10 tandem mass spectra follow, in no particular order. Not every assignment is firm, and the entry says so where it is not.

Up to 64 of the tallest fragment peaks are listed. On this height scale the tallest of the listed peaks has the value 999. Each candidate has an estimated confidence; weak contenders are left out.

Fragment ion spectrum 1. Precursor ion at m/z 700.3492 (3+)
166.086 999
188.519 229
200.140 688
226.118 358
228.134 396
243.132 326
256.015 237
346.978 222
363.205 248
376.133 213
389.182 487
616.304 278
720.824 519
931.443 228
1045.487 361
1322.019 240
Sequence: NLPQYVSNELLEEAFSVF
Posterior probability: 60%
Runners-up: other 40%
Fragment assignments:
166.086 999 y1
188.519 229 ?
200.140 688 a2
226.118 358 internal PQ
228.134 396 b2
243.132 326 internal EL
256.015 237 ?
346.978 222 ?
363.205 248 ?
376.133 213 ?
389.182 487 internal PQY
616.304 278 b5
720.824 519 ?
931.443 228 ?
1045.487 361 b9
1322.019 240 ?

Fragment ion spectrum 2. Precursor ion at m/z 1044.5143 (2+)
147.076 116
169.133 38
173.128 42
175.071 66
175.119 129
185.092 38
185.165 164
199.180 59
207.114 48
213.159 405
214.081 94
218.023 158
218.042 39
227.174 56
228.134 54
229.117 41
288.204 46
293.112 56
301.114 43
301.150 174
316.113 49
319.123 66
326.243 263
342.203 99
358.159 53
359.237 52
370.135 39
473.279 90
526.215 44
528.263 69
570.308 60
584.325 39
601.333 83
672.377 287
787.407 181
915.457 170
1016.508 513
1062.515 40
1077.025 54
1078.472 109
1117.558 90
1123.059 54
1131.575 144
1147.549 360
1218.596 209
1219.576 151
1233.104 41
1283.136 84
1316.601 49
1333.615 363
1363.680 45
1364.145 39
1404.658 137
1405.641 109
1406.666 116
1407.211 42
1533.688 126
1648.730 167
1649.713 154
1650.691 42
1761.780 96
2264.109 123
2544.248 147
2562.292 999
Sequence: LVILDEADAMTQDAQNALR as its M+1 isotope
Posterior probability: 80%
Runners-up: other 20%
Fragment assignments:
147.076 116 ?
169.133 38 ?
173.128 42 ?
175.071 66 ?
175.119 129 y1
185.092 38 ?
185.165 164 a2
199.180 59 internal IL-CO
207.114 48 ?
213.159 405 b2
214.081 94 ?
218.023 158 ?
218.042 39 ?
227.174 56 internal IL
228.134 54 ?
229.117 41 internal LD
288.204 46 y2
293.112 56 ?
301.114 43 ?
301.150 174 ?
316.113 49 internal DEA
319.123 66 ?
326.243 263 b3
342.203 99 internal ILD
358.159 53 internal LDE
359.237 52 y3
370.135 39 ?
473.279 90 y4
526.215 44 ?
528.263 69 ?
570.308 60 ?
584.325 39 y5-NH3
601.333 83 y5
672.377 287 y6
787.407 181 y7
915.457 170 y8
1016.508 513 y9
1062.515 40 ?
1077.025 54 ?
1078.472 109 ?
1117.558 90 ?
1123.059 54 ?
1131.575 144 ?
1147.549 360 y10
1218.596 209 y11
1219.576 151 ?
1233.104 41 ?
1283.136 84 ?
1316.601 49 y12-NH3
1333.615 363 y12
1363.680 45 ?
1364.145 39 ?
1404.658 137 y13
1405.641 109 ?
1406.666 116 ?
1407.211 42 ?
1533.688 126 y14
1648.730 167 y15
1649.713 154 ?
1650.691 42 ?
1761.780 96 y16
2264.109 123 ?
2544.248 147 ?
2562.292 999 ?

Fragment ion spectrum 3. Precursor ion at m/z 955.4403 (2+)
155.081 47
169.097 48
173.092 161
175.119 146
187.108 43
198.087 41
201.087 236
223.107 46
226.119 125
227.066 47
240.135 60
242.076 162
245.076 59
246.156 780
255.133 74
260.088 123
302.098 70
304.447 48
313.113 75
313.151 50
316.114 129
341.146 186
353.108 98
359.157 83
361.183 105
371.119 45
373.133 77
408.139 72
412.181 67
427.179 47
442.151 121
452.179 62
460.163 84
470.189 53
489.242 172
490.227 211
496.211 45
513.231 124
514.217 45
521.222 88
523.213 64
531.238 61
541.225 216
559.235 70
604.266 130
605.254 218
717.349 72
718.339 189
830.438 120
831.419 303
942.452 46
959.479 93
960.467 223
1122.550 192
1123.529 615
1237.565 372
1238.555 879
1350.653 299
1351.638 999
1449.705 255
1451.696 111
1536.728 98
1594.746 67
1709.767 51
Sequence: AEDGSVIDYELIDQ(deam)DAR
Posterior probability: 90%
Intensity explained: 68%
Fragment assignments:
155.081 47 ?
169.097 48 internal SV-H2O
173.092 161 a2
175.119 146 y1
187.108 43 internal SV
198.087 41 ?
201.087 236 b2
223.107 46 ?
226.119 125 ?
227.066 47 internal ED-H2O
240.135 60 ?
242.076 162 internal DGS-H2O
245.076 59 internal ED
246.156 780 y2
255.133 74 ?
260.088 123 internal DGS
302.098 70 internal EDG
304.447 48 ?
313.113 75 ?
313.151 50 ?
316.114 129 b3
341.146 186 ?
353.108 98 ?
359.157 83 internal DGSV
361.183 105 y3
371.119 45 ?
373.133 77 b4
408.139 72 internal DYE
412.181 67 ?
427.179 47 ?
442.151 121 b5-H2O
452.179 62 ?
460.163 84 b5
470.189 53 ?
489.242 172 ?
490.227 211 y4
496.211 45 ?
513.231 124 ?
514.217 45 ?
521.222 88 internal IDYE
523.213 64 ?
531.238 61 a6
541.225 216 b6-H2O
559.235 70 b6
604.266 130 ?
605.254 218 y5
717.349 72 y12-NH3^2
718.339 189 y6
830.438 120 ?
831.419 303 y7
942.452 46 y8-H2O
959.479 93 ?
960.467 223 y8
1122.550 192 ?
1123.529 615 y9
1237.565 372 ?
1238.555 879 y10
1350.653 299 ?
1351.638 999 y11
1449.705 255 ?
1451.696 111 ?
1536.728 98 ?
1594.746 67 y14
1709.767 51 y15

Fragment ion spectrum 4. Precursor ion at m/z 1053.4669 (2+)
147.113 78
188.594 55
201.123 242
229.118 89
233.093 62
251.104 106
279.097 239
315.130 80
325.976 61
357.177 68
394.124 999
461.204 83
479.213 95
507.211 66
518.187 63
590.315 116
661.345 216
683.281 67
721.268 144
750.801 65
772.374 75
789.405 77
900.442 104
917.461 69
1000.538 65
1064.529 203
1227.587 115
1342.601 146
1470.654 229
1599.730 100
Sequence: QLEEERNSLQDQLDEEM
Posterior probability: 65%
Runners-up: other 35%
Fragment assignments:
147.113 78 ?
188.594 55 ?
201.123 242 ?
229.118 89 ?
233.093 62 ?
251.104 106 ?
279.097 239 y2
315.130 80 ?
325.976 61 ?
357.177 68 ?
394.124 999 ?
461.204 83 ?
479.213 95 ?
507.211 66 ?
518.187 63 ?
590.315 116 ?
661.345 216 ?
683.281 67 ?
721.268 144 ?
750.801 65 ?
772.374 75 ?
789.405 77 ?
900.442 104 ?
917.461 69 ?
1000.538 65 ?
1064.529 203 ?
1227.587 115 b10
1342.601 146 b11
1470.654 229 b12
1599.730 100 ?

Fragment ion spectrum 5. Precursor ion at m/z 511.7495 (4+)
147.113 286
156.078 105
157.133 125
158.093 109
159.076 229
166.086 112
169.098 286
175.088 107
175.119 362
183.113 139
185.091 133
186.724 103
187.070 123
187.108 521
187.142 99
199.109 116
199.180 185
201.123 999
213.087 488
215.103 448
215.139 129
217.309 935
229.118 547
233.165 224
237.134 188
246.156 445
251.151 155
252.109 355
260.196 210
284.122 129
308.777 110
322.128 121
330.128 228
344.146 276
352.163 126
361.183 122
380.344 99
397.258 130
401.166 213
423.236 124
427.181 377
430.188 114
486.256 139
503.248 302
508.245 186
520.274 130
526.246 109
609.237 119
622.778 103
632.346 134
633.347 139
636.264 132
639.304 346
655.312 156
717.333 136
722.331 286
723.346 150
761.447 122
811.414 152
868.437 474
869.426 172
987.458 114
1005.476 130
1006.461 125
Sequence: VDIDAPDVDVHGPDW(ox)HLK
Posterior probability: 35%
Runners-up: other 65%
Fragment assignments:
147.113 286 y1
156.078 105 ?
157.133 125 ?
158.093 109 ?
159.076 229 ?
166.086 112 ?
169.098 286 ?
175.088 107 ?
175.119 362 ?
183.113 139 ?
185.091 133 ?
186.724 103 ?
187.070 123 ?
187.108 521 a2
187.142 99 ?
199.109 116 ?
199.180 185 ?
201.123 999 ?
213.087 488 ?
215.103 448 b2
215.139 129 ?
217.309 935 ?
229.118 547 ?
233.165 224 ?
237.134 188 ?
246.156 445 ?
251.151 155 ?
252.109 355 ?
260.196 210 y2
284.122 129 ?
308.777 110 ?
322.128 121 ?
330.128 228 ?
344.146 276 ?
352.163 126 ?
361.183 122 ?
380.344 99 ?
397.258 130 y3
401.166 213 ?
423.236 124 ?
427.181 377 ?
430.188 114 ?
486.256 139 ?
503.248 302 y8^2
508.245 186 ?
520.274 130 ?
526.246 109 ?
609.237 119 ?
622.778 103 ?
632.346 134 ?
633.347 139 ?
636.264 132 ?
639.304 346 ?
655.312 156 ?
717.333 136 y12^2
722.331 286 ?
723.346 150 ?
761.447 122 ?
811.414 152 y6
868.437 474 y7
869.426 172 ?
987.458 114 ?
1005.476 130 y8
1006.461 125 ?

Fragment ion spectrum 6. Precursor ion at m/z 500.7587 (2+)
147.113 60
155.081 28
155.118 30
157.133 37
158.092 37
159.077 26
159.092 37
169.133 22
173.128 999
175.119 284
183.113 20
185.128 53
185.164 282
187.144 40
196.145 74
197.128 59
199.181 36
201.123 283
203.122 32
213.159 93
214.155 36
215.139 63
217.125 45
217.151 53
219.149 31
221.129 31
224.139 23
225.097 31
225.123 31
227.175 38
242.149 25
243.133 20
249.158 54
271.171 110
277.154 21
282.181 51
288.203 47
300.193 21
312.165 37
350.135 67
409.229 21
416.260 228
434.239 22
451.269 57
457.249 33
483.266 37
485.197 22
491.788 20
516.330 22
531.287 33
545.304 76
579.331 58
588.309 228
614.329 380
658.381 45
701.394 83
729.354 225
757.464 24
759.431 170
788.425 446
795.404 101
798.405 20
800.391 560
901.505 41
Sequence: SLADYYIR
Posterior probability: 99%
Intensity explained: 50%
Fragment assignments:
147.113 60 ?
155.081 28 ?
155.118 30 ?
157.133 37 internal LA-CO
158.092 37 y1-NH3
159.077 26 ?
159.092 37 ?
169.133 22 ?
173.128 999 a2
175.119 284 y1
183.113 20 b2-H2O
185.128 53 internal LA
185.164 282 ?
187.144 40 ?
196.145 74 ?
197.128 59 ?
199.181 36 ?
201.123 283 b2
203.122 32 ?
213.159 93 ?
214.155 36 ?
215.139 63 ?
217.125 45 ?
217.151 53 ?
219.149 31 ?
221.129 31 ?
224.139 23 ?
225.097 31 ?
225.123 31 ?
227.175 38 ?
242.149 25 ?
243.133 20 ?
249.158 54 internal YI-CO
271.171 110 ?
277.154 21 internal YI
282.181 51 ?
288.203 47 y2
300.193 21 ?
312.165 37 ?
350.135 67 internal ADY
409.229 21 ?
416.260 228 ?
434.239 22 y3-NH3
451.269 57 y3
457.249 33 ?
483.266 37 ?
485.197 22 ?
491.788 20 ?
516.330 22 ?
531.287 33 ?
545.304 76 ?
579.331 58 ?
588.309 228 ?
614.329 380 y4
658.381 45 ?
701.394 83 ?
729.354 225 y5
757.464 24 ?
759.431 170 ?
788.425 446 ?
795.404 101 ?
798.405 20 ?
800.391 560 y6
901.505 41 ?

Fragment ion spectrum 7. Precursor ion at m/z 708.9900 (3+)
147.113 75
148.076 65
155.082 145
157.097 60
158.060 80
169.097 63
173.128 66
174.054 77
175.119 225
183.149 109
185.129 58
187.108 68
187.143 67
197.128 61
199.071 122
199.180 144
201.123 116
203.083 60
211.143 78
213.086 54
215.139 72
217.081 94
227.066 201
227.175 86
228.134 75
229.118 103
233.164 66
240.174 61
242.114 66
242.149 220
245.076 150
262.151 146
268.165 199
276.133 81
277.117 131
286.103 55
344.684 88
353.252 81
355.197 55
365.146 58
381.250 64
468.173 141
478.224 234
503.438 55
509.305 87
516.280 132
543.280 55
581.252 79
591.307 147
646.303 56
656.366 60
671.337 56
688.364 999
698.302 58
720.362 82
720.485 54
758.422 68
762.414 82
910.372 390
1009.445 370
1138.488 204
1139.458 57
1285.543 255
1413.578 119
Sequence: EDSPGLLQFEVC[+119.0041]PLSESR
Posterior probability: 40%
Runners-up: other 60%
Fragment assignments:
147.113 75 ?
148.076 65 ?
155.082 145 internal PG
157.097 60 ?
158.060 80 ?
169.097 63 ?
173.128 66 internal LS-CO
174.054 77 ?
175.119 225 y1
183.149 109 internal PL-CO
185.129 58 ?
187.108 68 ?
187.143 67 ?
197.128 61 ?
199.071 122 ?
199.180 144 internal LL-CO
201.123 116 internal LS
203.083 60 ?
211.143 78 internal PL
213.086 54 ?
215.139 72 ?
217.081 94 a2
227.066 201 b2-H2O
227.175 86 internal LL
228.134 75 ?
229.118 103 internal EV
233.164 66 ?
240.174 61 ?
242.114 66 internal SPG
242.149 220 internal LQ
245.076 150 b2
262.151 146 y2
268.165 199 internal PGL
276.133 81 internal QF
277.117 131 internal FE
286.103 55 ?
344.684 88 y6^2
353.252 81 ?
355.197 55 internal SPGL
365.146 58 ?
381.250 64 internal PGLL
468.173 141 b5-H2O
478.224 234 y4
503.438 55 ?
509.305 87 internal PGLLQ
516.280 132 ?
543.280 55 ?
581.252 79 b6-H2O
591.307 147 y5
646.303 56 ?
656.366 60 ?
671.337 56 y6-NH3
688.364 999 y6
698.302 58 y11-H2O^2
720.362 82 ?
720.485 54 ?
758.422 68 ?
762.414 82 ?
910.372 390 y7
1009.445 370 y8
1138.488 204 y9
1139.458 57 ?
1285.543 255 y10
1413.578 119 ?

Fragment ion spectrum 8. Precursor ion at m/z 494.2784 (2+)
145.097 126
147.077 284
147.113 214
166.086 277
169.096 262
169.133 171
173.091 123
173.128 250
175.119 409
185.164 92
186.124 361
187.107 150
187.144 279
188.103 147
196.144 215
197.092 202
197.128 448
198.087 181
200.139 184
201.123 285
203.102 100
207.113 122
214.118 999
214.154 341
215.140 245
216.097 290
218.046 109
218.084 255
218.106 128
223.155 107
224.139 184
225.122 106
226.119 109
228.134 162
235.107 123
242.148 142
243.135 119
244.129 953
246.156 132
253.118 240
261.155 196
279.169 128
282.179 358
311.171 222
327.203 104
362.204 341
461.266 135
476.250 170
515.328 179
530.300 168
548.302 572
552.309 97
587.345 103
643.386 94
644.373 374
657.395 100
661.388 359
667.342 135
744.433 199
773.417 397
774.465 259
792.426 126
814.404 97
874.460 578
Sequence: ITEELNLR
Posterior probability: 85%
Runners-up: other 15%
Intensity explained: 19%
Fragment assignments:
145.097 126 ?
147.077 284 ?
147.113 214 ?
166.086 277 ?
169.096 262 ?
169.133 171 ?
173.091 123 ?
173.128 250 ?
175.119 409 y1
185.164 92 ?
186.124 361 ?
187.107 150 ?
187.144 279 a2
188.103 147 ?
196.144 215 ?
197.092 202 ?
197.128 448 b2-H2O
198.087 181 ?
200.139 184 ?
201.123 285 ?
203.102 100 ?
207.113 122 ?
214.118 999 ?
214.154 341 ?
215.140 245 b2
216.097 290 ?
218.046 109 ?
218.084 255 ?
218.106 128 ?
223.155 107 ?
224.139 184 ?
225.122 106 ?
226.119 109 ?
228.134 162 ?
235.107 123 ?
242.148 142 ?
243.135 119 ?
244.129 953 ?
246.156 132 ?
253.118 240 ?
261.155 196 ?
279.169 128 ?
282.179 358 ?
311.171 222 ?
327.203 104 ?
362.204 341 ?
461.266 135 ?
476.250 170 ?
515.328 179 y4
530.300 168 ?
548.302 572 ?
552.309 97 ?
587.345 103 ?
643.386 94 ?
644.373 374 y5
657.395 100 ?
661.388 359 ?
667.342 135 ?
744.433 199 ?
773.417 397 y6
774.465 259 ?
792.426 126 ?
814.404 97 ?
874.460 578 y7

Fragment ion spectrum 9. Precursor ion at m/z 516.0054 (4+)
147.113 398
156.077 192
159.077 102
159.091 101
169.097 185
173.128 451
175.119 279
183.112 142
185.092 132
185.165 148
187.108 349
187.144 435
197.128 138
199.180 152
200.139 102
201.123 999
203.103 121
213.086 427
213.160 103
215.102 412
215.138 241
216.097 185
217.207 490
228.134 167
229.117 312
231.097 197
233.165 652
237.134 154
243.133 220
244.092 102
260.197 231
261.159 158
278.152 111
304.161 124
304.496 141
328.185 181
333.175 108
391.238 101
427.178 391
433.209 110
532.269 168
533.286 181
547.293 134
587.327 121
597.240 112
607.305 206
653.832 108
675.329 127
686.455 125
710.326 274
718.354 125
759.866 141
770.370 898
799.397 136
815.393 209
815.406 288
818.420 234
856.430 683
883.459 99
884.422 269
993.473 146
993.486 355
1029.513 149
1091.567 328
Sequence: VDINTPDVDVHGPDW(kyn)HLK
Posterior probability: 85%
Runners-up: other 15%
Intensity explained: 23%
Fragment assignments:
147.113 398 y1
156.077 192 ?
159.077 102 ?
159.091 101 Imm-W
169.097 185 ?
173.128 451 ?
175.119 279 ?
183.112 142 ?
185.092 132 ?
185.165 148 ?
187.108 349 a2
187.144 435 ?
197.128 138 ?
199.180 152 ?
200.139 102 ?
201.123 999 ?
203.103 121 ?
213.086 427 ?
213.160 103 ?
215.102 412 b2
215.138 241 ?
216.097 185 ?
217.207 490 ?
228.134 167 ?
229.117 312 ?
231.097 197 ?
233.165 652 ?
237.134 154 ?
243.133 220 ?
244.092 102 ?
260.197 231 y2
261.159 158 ?
278.152 111 ?
304.161 124 ?
304.496 141 ?
328.185 181 b3
333.175 108 ?
391.238 101 ?
427.178 391 internal PDVD
433.209 110 ?
532.269 168 ?
533.286 181 ?
547.293 134 ?
587.327 121 y4
597.240 112 ?
607.305 206 ?
653.832 108 y11^2
675.329 127 ?
686.455 125 ?
710.326 274 ?
718.354 125 ?
759.866 141 y13^2
770.370 898 ?
799.397 136 y6
815.393 209 ?
815.406 288 ?
818.420 234 ?
856.430 683 y7
883.459 99 ?
884.422 269 ?
993.473 146 ?
993.486 355 y8
1029.513 149 ?
1091.567 328 ?

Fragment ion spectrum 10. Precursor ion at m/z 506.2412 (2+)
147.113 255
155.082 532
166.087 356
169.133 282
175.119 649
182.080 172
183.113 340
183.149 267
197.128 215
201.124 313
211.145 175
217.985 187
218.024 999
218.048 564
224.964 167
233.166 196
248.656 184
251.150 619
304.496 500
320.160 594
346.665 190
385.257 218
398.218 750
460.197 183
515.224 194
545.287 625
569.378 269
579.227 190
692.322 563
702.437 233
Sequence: LHFFM(ox)PGF
Posterior probability: 98%
Intensity explained: 34%
Fragment assignments:
147.113 255 ?
155.082 532 ?
166.087 356 y1
169.133 282 ?
175.119 649 ?
182.080 172 ?
183.113 340 ?
183.149 267 ?
197.128 215 ?
201.124 313 ?
211.145 175 ?
217.985 187 ?
218.024 999 ?
218.048 564 ?
224.964 167 ?
233.166 196 ?
248.656 184 ?
251.150 619 b2
304.496 500 ?
320.160 594 y3
346.665 190 b5^2
385.257 218 ?
398.218 750 b3
460.197 183 ?
515.224 194 ?
545.287 625 b4
569.378 269 ?
579.227 190 ?
692.322 563 b5
702.437 233 ?

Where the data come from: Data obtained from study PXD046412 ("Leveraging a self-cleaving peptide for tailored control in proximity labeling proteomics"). The sample derives from Homo sapiens. The study tests a T2A self-cleaving peptide and a non-cleavable mutant as matched controls for TurboID proximity labeling, so that the protein of interest is present in both experimental and control setups. It is applied to find interactors of the glucocorticoid receptor and the SARS-CoV-2 nucleocapsid and NSP7 proteins in doxycycline-inducible human cells. Enzymatic digestion was performed using trypsin. Instrument | Q Exactive HF. Charge deconvolution was applied to those fragments whose charge was readable.